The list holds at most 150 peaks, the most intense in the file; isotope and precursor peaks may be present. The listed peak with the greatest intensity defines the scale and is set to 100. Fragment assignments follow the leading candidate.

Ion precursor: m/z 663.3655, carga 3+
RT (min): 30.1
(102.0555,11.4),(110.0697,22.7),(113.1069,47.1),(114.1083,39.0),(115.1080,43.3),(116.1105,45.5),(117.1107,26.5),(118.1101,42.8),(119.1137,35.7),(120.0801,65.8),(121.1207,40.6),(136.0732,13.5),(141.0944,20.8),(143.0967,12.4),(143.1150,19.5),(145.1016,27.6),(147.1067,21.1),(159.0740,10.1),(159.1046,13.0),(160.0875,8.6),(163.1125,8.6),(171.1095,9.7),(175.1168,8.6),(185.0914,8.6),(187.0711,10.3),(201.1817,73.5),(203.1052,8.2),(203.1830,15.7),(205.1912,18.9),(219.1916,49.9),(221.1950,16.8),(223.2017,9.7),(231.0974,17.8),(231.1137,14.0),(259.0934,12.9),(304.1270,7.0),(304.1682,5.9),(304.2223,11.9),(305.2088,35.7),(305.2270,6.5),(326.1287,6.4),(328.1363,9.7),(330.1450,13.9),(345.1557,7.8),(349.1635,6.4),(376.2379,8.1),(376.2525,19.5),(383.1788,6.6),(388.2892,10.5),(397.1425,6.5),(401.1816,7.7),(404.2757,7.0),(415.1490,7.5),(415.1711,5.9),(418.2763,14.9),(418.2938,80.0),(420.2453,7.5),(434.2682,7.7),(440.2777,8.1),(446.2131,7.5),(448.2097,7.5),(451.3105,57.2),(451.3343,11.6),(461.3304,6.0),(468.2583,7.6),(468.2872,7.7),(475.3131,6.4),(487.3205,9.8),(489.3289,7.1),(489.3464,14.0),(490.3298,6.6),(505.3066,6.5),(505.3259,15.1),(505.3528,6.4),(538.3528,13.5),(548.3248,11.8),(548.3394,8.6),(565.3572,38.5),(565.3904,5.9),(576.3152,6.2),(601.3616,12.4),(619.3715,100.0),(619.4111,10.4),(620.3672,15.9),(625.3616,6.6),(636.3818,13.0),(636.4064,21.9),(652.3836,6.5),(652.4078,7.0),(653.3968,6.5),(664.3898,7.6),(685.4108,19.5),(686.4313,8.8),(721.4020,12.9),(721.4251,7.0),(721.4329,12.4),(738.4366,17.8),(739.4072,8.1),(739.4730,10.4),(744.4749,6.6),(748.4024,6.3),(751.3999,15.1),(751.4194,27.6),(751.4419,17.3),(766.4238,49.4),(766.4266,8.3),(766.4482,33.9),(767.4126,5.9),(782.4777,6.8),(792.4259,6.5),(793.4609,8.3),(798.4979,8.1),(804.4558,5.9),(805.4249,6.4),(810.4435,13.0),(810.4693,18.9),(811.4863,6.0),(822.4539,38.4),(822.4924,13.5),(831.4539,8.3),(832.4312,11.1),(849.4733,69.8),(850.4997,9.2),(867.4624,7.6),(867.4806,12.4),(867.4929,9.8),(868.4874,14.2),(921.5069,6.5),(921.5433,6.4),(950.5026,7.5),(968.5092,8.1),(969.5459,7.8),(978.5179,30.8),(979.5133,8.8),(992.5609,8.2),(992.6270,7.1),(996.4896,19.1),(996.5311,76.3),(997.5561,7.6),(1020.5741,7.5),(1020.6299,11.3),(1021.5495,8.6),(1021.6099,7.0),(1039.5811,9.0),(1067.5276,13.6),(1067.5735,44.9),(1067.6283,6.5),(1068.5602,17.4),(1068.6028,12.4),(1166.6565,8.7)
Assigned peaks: y1 451.3105, y2 565.3572, y3 636.4064, y4 751.4194, y5 822.4539, y6 921.5433, y7 992.5609, b1 418.2938, b2 505.3259, b3 619.3715, b4 766.4482, b5 867.4929, b6 996.5311, b7 1067.5735, b8 1166.6565, y2-NH3 548.3394, y5-H2O 804.4558, y5-NH3 805.4249, b2-H2O 487.3205, b3-H2O 601.3616, b5-H2O 849.4733, b6-H2O 978.5179, Imm-E 102.0555, reporter ion 113.1069, reporter ion 114.1083, reporter ion 115.1080, reporter ion 116.1105, reporter ion 117.1107, reporter ion 118.1101, reporter ion 119.1137, reporter ion 121.1207, b6-H2O iso1 979.5133
Possible identities:
- (itraq8)-LSNFTEAVADANK(itraq8), very strong, 99%
Molecular formula: C73[13C]14H142N22[15N]2O28
Theoretical neutral mass: 1987.0836 Da
Precursor mass error: -4.5 ppm
Explained intensity: 42%
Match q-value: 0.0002
Measured neutral mass: 1987.075 Da

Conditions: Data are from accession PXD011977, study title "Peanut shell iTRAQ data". The sample comes from Arachis hypogaea. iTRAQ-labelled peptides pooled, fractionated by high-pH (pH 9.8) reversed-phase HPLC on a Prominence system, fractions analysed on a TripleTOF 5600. Sample details: run type: fraction series; material: shell; extract: high-pH reversed-phase peptide fraction; itraq channels: mixed treatment conditions. The protease here was trypsin. Source instrument: TripleTOF 5600.